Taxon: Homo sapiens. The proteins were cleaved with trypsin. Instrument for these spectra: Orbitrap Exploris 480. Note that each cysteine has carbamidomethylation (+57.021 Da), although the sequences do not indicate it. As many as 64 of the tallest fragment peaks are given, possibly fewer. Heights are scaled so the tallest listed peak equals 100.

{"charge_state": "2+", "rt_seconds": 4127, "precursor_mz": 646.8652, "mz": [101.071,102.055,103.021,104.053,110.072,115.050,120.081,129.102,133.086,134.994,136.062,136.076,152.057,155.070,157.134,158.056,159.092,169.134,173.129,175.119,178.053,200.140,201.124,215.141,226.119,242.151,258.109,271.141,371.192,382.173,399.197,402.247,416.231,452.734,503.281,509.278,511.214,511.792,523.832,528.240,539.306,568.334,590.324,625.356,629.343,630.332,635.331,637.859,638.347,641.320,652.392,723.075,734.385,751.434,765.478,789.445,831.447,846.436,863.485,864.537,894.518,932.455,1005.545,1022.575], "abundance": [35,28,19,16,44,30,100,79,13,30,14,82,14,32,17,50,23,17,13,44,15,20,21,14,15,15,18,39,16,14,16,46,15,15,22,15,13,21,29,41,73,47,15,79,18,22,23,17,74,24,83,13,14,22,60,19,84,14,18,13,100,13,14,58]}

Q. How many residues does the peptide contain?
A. Number of residues: 11.

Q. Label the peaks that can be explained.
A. [(101.071, "imm(Q)"), (102.055, "imm(E)"), (110.072, "imm(H)"), (158.056, "b1"), (175.119, "y1"), (242.151, "int(LQ)"), (258.109, "int(QE)"), (271.141, "b2"), (371.192, "int(LQE)"), (382.173, "b3-17"), (399.197, "b3"), (402.247, "y4"), (503.281, "y9-17^2"), (511.214, "b4-17"), (511.792, "y9^2"), (528.240, "b4"), (539.306, "y5"), (568.334, "y10^2"), (637.859, "p-18^2"), (638.347, "p-17^2"), (652.392, "y6"), (765.478, "y7"), (894.518, "y8"), (1005.545, "y9-17"), (1022.575, "y9")]

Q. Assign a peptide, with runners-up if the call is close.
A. (carb)-NLQEILHGAVR, 0.85